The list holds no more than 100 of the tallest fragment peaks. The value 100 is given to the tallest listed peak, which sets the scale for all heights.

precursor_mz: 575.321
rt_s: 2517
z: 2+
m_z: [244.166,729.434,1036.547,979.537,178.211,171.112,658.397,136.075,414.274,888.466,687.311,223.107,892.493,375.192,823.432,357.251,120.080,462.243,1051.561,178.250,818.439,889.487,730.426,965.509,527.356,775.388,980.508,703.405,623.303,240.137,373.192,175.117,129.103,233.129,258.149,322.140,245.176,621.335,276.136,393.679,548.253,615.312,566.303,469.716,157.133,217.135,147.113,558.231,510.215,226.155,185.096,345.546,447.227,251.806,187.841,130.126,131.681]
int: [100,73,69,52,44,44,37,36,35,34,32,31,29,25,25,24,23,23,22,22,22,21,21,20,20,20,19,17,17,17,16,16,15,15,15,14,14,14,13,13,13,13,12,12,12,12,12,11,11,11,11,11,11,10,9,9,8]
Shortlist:
1) LGSYAMIGLPK (confidence 0.99)
PTMs: none
Intensity explained: 51%
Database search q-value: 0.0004
Protein match: Uncharacterized protein (I4F81_011338, A0ACC3CFT9)
Precursor neutral mass: 1148.627 Da
Ions assigned: y1 (147.113) | y2 (244.166) | y3 (357.251) | y4 (414.274) | y5 (527.356) | y6 (658.397) | y7 (729.434) | y8 (892.493) | y9 (979.537) | y10 (1036.547) | b2 (171.112) | b3 (258.149) | y1-H2O (129.103) | y2-H2O (226.155) | b3-H2O (240.137) | b8-H2O (775.388) | b9-H2O (888.466) | internal SYA (322.140) | internal AMIG (373.192) | Imm-Y (136.075)

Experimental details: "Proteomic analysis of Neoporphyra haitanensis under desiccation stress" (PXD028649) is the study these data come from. The sample comes from Pyropia haitanensis. Experimental condition: material: thalli; treatment: desiccation to 5% relative water content. Digest: trypsin. Recorded with HCD fragmentation (instrument: Orbitrap Fusion Lumos).